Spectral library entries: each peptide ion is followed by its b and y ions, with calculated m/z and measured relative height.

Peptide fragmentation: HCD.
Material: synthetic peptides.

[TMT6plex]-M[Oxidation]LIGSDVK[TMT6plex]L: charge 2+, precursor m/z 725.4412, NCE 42
377.206	39	b1
489.360	64	y2
490.290	17	b2
588.428	100	y3
603.374	7	b3
660.395	2	b4
703.455	19	y4
790.487	15	y5
847.509	66	y6
862.454	7	b6
960.593	27	y7
1073.677	19	y8

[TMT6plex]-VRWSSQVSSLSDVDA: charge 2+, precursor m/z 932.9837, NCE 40
205.082	41	y2
329.239	23	b1
485.340	20	b2
536.809	57	b7^2
580.325	100	b8^2
623.841	87	b9^2
680.383	28	b10^2
723.899	11	b11^2
781.412	90	b12^2
845.483	16	b5
973.542	50	b6
1072.610	14	b7
1159.642	13	b8
1246.674	22	b9
1561.817	19	b12

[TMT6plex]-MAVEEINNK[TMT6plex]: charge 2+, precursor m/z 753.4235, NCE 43
361.211	86	b1
376.276	34	y1
432.248	100	b2
490.319	23	y2
531.316	43	b3
604.362	29	y3
660.359	43	b4
717.446	12	y4
789.401	51	b5
846.488	8	y5
902.485	9	b6
975.531	7	y6
1016.528	5	b7
1074.599	4	y7
1130.571	2	b8
1145.636	4	y8

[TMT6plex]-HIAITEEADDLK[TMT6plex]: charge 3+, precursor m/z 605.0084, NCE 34
240.660	9	b2^2
276.179	37	b3^2
332.721	26	b4^2
367.229	30	b1
376.276	100	y1
383.245	26	b5^2
447.766	32	b6^2
480.313	34	b2
489.360	75	y2
512.287	44	b7^2
547.806	6	b8^2
551.350	97	b3
604.387	55	y3
605.319	4	b9^2
662.833	10	b10^2
664.434	71	b4
719.414	80	y4
765.482	22	b5
790.451	49	y5
894.525	17	b6
919.493	19	y6
1023.567	10	b7
1048.536	8	y7
1094.604	1	b8
1149.584	4	y8
1324.658	3	b10

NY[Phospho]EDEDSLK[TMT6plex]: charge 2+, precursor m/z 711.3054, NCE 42
358.080	40	b2
376.276	100	y1
489.360	35	y2
576.392	54	y3
691.419	29	y4
820.461	14	y5
935.488	18	y6
1064.531	8	y7

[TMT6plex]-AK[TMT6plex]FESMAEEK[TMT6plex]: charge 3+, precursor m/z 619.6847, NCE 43
301.207	52	b1
329.736	28	b2^2
376.276	97	y1
403.270	20	b3^2
462.239	3	y6^2
467.792	100	b4^2
505.318	69	y2
511.308	90	b5^2
576.828	43	b6^2
612.347	32	b7^2
634.361	44	y3
658.465	16	b2
676.868	22	b8^2
705.398	52	y4
741.389	6	b9^2
778.923	5	y9^2
805.534	9	b3
836.439	19	y5
923.471	25	y6
934.576	14	b4
1021.608	12	b5
1052.513	12	y7
1152.649	6	b6
1199.582	10	y8
1223.686	5	b7